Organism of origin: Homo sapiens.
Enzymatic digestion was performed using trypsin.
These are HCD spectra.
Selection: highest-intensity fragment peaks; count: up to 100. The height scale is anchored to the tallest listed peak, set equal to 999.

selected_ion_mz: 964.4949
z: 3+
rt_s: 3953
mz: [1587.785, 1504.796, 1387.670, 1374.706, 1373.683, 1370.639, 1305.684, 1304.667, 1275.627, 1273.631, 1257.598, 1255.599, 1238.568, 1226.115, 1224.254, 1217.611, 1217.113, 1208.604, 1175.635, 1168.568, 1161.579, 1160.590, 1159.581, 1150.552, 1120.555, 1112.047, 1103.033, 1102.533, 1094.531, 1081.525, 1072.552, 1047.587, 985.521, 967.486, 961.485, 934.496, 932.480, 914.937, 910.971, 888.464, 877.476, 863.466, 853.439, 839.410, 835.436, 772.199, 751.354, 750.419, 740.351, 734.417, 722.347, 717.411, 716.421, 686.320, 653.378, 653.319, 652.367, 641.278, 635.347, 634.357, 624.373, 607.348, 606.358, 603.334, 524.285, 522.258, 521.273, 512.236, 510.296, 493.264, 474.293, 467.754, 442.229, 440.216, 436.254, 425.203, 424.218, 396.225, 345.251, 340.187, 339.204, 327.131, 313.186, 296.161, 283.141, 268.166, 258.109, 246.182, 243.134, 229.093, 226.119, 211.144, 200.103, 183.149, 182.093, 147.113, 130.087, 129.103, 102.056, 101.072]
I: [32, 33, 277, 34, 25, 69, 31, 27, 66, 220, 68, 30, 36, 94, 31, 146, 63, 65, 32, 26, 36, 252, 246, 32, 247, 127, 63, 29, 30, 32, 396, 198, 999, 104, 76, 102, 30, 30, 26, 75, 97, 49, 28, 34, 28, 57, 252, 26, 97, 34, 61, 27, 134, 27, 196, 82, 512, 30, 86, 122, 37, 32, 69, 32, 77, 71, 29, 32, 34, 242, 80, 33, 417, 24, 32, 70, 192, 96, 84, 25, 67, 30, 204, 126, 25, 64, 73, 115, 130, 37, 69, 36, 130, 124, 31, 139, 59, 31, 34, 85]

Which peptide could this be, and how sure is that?
QALEPLPQGIQESLNNSSPGDLEEVVK
How sure: firm
Other contenders: n/a

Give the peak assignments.
985.521 -> y9, 652.367 -> b6, 442.229 -> b4, 1072.552 -> y10, 1387.670 -> y13, 1160.590 -> y11 isotope, 1120.555 -> y21 2+, 1159.581 -> y11, 493.264 -> y9 2+, 1273.631 -> y12, 313.186 -> b3, 1047.587 -> b10, 424.218 -> b4-H2O, 1217.611 -> y23-NH3 2+ isotope, 147.113 -> y1, 716.421 -> y6, 200.103 -> b2, 243.134 -> int. LE, 1112.047 -> y21-NH3 2+, 296.161 -> b3-NH3, 183.149 -> int. PL-CO, 634.357 -> b6-H2O, 246.182 -> y2, 934.496 -> b9, 877.476 -> b8, 396.225 -> int. LPQG, 101.072 -> a1, 345.251 -> y3, 474.293 -> y4, 524.285 -> int. PQGIQ, 888.464 -> y8, 258.109 -> int. QE, 522.258 -> b5-NH3, 425.203 -> b4-NH3, 1370.639 -> y13-NH3, 226.119 -> int. PQ, 606.358 -> int. PLPQGI, 339.204 -> int. LPQ, 1217.113 -> y23-NH3 2+, 130.087 -> y1-NH3, 229.093 -> int. NN, 624.373 -> a6, 211.144 -> int. PL, 102.056 -> immonium E, 1504.796 -> b14, 1175.635 -> b11, 603.334 -> y5, 512.236 -> int. PGDLE, 1587.785 -> y15, 436.254 -> int. PLPQ, 182.093 -> b2-H2O, 129.103 -> y1-H2O, 641.278 -> int. PGDLEE, 521.273 -> b5-H2O, 283.141 -> int. PQG, 340.187 -> int. LEP

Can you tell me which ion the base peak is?
The ion y9 accounts for m/z 985.521: the last 9 residues (PGDLEEVVK), charge 1+.

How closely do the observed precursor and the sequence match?
Taking 964.4926 as the calculated m/z, the error equals +2.4 ppm.